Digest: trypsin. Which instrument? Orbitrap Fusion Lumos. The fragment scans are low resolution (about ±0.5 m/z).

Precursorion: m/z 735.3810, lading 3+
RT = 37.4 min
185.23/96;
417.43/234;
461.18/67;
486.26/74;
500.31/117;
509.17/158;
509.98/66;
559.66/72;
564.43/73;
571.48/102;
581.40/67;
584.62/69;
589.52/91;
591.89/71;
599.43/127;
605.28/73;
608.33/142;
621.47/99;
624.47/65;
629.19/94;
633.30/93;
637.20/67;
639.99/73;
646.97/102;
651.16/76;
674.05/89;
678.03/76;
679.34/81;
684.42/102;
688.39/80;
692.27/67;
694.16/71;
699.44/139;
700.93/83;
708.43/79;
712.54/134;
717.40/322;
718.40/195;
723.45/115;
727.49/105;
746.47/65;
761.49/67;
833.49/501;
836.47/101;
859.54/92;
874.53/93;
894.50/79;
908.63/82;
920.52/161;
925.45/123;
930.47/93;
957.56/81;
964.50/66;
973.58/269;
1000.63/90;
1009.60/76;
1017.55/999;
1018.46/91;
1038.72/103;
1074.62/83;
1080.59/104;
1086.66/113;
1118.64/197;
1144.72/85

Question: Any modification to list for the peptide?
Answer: Yes, list carbamidomethylation on C19.

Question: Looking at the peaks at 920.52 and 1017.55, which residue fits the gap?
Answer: The spacing of 97.03 matches proline (P), whose residue mass is 97.05.

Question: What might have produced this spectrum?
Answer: IVGDDVIFNITPSPGASTC[+57.0215]LK (0.99)

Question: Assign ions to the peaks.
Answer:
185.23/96 [a2];
417.43/234 [y8++];
461.18/67 [unassigned];
486.26/74 [unassigned];
500.31/117 [b5];
509.17/158 [unassigned];
509.98/66 [unassigned];
559.66/72 [unassigned];
564.43/73 [unassigned];
571.48/102 [unassigned];
581.40/67 [b6-H2O];
584.62/69 [unassigned];
589.52/91 [unassigned];
591.89/71 [unassigned];
599.43/127 [b6];
605.28/73 [unassigned];
608.33/142 [y5];
621.47/99 [unassigned];
624.47/65 [unassigned];
629.19/94 [unassigned];
633.30/93 [unassigned];
637.20/67 [unassigned];
639.99/73 [unassigned];
646.97/102 [unassigned];
651.16/76 [unassigned];
674.05/89 [unassigned];
678.03/76 [unassigned];
679.34/81 [y6];
684.42/102 [a7];
688.39/80 [unassigned];
692.27/67 [unassigned];
694.16/71 [unassigned];
699.44/139 [unassigned];
700.93/83 [unassigned];
708.43/79 [unassigned];
712.54/134 [b7];
717.40/322 [unassigned];
718.40/195 [unassigned];
723.45/115 [unassigned];
727.49/105 [unassigned];
746.47/65 [unassigned];
761.49/67 [unassigned];
833.49/501 [y8];
836.47/101 [unassigned];
859.54/92 [b8];
874.53/93 [unassigned];
894.50/79 [unassigned];
908.63/82 [unassigned];
920.52/161 [y9];
925.45/123 [unassigned];
930.47/93 [unassigned];
957.56/81 [unassigned];
964.50/66 [unassigned];
973.58/269 [b9];
1000.63/90 [unassigned];
1009.60/76 [unassigned];
1017.55/999 [y10];
1018.46/91 [y10 13C];
1038.72/103 [unassigned];
1074.62/83 [unassigned];
1080.59/104 [unassigned];
1086.66/113 [b10];
1118.64/197 [y11];
1144.72/85 [unassigned]

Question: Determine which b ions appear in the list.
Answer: b5, b6, b7, b8, b9 and b10.

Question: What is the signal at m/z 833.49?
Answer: You are looking at y8 at m/z 833.49, which corresponds to the last 8 residues (PGASTCLK), charge 1+.

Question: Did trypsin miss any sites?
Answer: Missed sites: 0.